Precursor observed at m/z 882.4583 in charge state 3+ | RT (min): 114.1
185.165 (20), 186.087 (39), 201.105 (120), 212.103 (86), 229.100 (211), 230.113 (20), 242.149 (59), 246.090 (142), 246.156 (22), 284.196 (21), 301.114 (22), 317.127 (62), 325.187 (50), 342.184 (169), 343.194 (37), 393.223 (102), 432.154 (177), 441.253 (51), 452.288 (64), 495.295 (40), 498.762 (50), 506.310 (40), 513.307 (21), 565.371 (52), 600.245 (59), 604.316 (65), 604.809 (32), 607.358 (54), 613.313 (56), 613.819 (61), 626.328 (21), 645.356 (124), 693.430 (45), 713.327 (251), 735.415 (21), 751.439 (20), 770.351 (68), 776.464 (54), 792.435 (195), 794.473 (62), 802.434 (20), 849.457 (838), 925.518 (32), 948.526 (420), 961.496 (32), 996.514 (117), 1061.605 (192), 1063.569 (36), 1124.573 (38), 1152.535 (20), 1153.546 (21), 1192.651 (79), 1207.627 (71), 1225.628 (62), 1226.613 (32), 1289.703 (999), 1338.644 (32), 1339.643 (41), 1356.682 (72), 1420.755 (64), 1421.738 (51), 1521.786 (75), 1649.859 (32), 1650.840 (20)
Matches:
* MNADPAIGLIQTMPMLVGGQTIFAR | very strong, 99%
Modifications: none | Chemical formula: C116H193N31O33S3 | Calculated mass: 2644.3539 Da | Error: -0.3 ppm | Explained intensity: 86% | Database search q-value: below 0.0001 | Source protein: Glucans biosynthesis glucosyltransferase H (Pden_1315, A1B1M6) | Organism: Paracoccus denitrificans | Order taken from the database: M1-N2, P5-A6, A24-R25
Peak assignments: 186.087 (int. NA) | 201.105 (int. MP-CO) | 212.103 (int. QT-H2O) | 229.100 (int. MP) | 230.113 (int. QT) | 242.149 (int. IQ) | 246.090 (b2) | 246.156 (y2) | 284.196 (int. IGL) | 301.114 (int. NAD) | 317.127 (b3) | 342.184 (int. PML) | 393.223 (y3) | 432.154 (b4) | 441.253 (int. PMLV) | 452.288 (int. PAIGL) | 506.310 (y4) | 565.371 (int. PAIGLI) | 600.245 (b6) | 607.358 (y5) | 645.356 (y12^2+) | 713.327 (b7) | 735.415 (y6) | 770.351 (b8) | 792.435 (y7) | 849.457 (y8) | 948.526 (y9) | 996.514 (b10) | 1061.605 (y10) | 1124.573 (b11) | 1192.651 (y11) | 1207.627 (b12-H2O) | 1225.628 (b12) | 1289.703 (y12) | 1338.644 (b13-H2O) | 1339.643 (b13-NH3) | 1356.682 (b13) | 1420.755 (y13) | 1521.786 (y14) | 1649.859 (y15)

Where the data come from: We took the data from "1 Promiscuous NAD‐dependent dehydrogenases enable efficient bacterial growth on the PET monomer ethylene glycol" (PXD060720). Organism(s): Paracoccus denitrificans SD1. Sample details: material: cells. Proteins were proteolysed with trypsin. Measured on Orbitrap Exploris 480 (HCD).